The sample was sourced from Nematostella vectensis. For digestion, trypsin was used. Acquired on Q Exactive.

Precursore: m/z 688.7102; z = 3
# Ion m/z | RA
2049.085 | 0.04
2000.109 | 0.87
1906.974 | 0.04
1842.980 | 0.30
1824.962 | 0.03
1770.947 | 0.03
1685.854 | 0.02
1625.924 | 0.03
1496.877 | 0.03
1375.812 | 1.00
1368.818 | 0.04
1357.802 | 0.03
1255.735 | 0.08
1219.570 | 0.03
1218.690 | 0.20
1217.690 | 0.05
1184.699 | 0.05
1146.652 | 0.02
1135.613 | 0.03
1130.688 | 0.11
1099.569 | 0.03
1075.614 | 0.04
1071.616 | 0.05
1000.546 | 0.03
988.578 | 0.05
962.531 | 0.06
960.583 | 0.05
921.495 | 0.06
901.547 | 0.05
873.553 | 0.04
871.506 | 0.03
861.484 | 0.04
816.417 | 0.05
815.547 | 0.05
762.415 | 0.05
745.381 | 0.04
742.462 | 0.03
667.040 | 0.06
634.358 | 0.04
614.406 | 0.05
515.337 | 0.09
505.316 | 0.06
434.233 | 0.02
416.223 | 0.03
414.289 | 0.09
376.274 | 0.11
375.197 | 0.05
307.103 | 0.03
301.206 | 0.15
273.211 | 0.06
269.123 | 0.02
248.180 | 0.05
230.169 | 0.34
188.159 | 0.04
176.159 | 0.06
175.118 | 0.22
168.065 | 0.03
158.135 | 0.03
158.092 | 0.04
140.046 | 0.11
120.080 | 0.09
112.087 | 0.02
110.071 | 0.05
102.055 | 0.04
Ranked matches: {"[+229.1629]-ANK[+229.1629]ESM[+15.9949]IALQEAER": "strong"}
Molecular formula: C81[13C]8H152N22[15N]2O29S | Theoretical neutral mass: 2063.1087 Da | Mass error: +0.0 ppm | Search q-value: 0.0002 | Protein match: Laminin subunit beta-1 (NEMVEDRAFT_v1g187372, A7S9X8) | Organism: Nematostella vectensis | Measured neutral mass: 2063.109 Da | Order not shown by the fragments: N2-E4, L9-E11, A12-E13
Interpreted peaks: 102.055 [imm. E]; 112.087 [imm. R-NH3]; 158.092 [y1-NH3]; 175.118 [y1]; 230.169 [cleaved tag]; 273.211 [a1]; 301.206 [b1]; 375.197 [y3]; 745.381 [y6]; 816.417 [y7]; 873.553 [a4]; 901.547 [b4]; 960.583 [a5]; 988.578 [b5]; 1071.616 [b6-CH4SO]; 1099.569 [y10-CH4SO]; 1135.613 [b6]; 1184.699 [b7-CH4SO]; 1255.735 [b8-CH4SO]; 1368.818 [b9-CH4SO]; 1496.877 [b10-CH4SO]; 1625.924 [b11-CH4SO]